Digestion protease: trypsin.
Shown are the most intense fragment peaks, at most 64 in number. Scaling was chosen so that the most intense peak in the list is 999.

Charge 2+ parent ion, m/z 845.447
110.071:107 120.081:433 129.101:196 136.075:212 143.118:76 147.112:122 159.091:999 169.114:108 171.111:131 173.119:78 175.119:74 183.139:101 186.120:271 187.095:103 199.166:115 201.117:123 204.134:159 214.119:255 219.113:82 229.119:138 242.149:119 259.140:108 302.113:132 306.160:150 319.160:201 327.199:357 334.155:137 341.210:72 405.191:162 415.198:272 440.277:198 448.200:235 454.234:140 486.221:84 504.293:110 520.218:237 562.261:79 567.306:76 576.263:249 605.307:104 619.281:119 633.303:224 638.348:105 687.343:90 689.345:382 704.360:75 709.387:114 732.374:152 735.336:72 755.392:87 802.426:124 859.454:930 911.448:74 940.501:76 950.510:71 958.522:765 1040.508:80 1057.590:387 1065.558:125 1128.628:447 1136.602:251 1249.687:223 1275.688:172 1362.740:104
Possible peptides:
- LDWFAVVGIIQEN(deam)GK	99%
Modified residues: deamidation on N13 | Chemical formula: C79H120N18O23 | Calculated monoisotopic mass: 1688.8774 Da | Share of listed intensity explained: 67% | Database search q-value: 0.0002
Peak assignments: imm F 120.081, y1-H2O 129.101, AV-CO internal 143.118, y1 147.112, imm W 159.091, AV internal 171.111, y2 204.134, FA internal 219.113, b2 229.119, IQ internal 242.149, DW internal 302.113, WF-CO internal 306.160, y3 319.160, WF internal 334.155, WFA internal 405.191, b3 415.198, y4 448.200, IQEN(deam) internal 486.221, DWFA internal 520.218, b4 562.261, y5 576.263, a5 605.307, b5 633.303, y12^2 638.348, y6 689.345, b6 732.374, y7 802.426, y8 859.454, y9-H2O 940.501, y9 958.522, y10 1057.590, y11 1128.628, y12 1275.688